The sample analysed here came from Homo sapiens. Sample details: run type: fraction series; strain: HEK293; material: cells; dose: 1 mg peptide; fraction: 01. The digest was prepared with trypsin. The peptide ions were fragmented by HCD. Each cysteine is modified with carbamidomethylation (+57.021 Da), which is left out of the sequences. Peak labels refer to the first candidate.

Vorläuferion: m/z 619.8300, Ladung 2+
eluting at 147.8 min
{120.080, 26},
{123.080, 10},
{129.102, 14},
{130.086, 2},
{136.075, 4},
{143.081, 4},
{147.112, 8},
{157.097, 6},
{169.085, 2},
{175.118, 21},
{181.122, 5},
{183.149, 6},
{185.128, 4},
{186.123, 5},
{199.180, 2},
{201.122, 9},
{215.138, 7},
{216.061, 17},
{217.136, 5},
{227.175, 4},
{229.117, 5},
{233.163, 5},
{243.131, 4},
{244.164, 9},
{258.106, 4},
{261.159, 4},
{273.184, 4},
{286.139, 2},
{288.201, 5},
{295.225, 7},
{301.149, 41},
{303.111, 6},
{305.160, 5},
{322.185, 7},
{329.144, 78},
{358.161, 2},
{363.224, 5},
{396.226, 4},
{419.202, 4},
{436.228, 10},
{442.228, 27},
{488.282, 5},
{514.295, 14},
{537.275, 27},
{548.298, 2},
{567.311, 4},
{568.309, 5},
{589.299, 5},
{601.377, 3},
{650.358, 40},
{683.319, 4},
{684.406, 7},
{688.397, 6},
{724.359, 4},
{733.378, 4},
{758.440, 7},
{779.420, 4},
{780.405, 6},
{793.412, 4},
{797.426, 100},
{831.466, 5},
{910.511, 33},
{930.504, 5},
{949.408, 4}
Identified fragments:
* 175.118 = y1 +R
* 322.185 = y2 +F
* 436.228 = y3 +N
* 537.275 = y4 +T
* 650.358 = y5 +L
* 797.426 = y6 +F
* 910.511 = y7 +L
* 216.061 = b2 +[Carbamyl]-GD
* 329.144 = b3 +L
* 442.228 = b4 +L
* 589.299 = b5 +F
* 305.160 = y2-NH3
* 419.202 = y3-NH3
* 779.420 = y6-H2O
* 780.405 = y6-NH3
* 301.149 = a3
* 199.180 = internal-LL-CO
* 201.122 = internal-DL-CO
* 215.138 = internal-LT
* 227.175 = internal-LL
* 229.117 = internal-DL
* 233.163 = internal-LF-CO
* 261.159 = internal-LF
* 120.080 = imm F
Likeliest peptide: [Carbamyl]-GDLLFLTNFR
Match confidence: 0.99
PTMs: carbamylation on the N-terminus; Calculated mass: 1237.6455 Da; Bonds covered: 8 of 9; Protein's organism: Homo sapiens; Precursor neutral mass: 1237.645 Da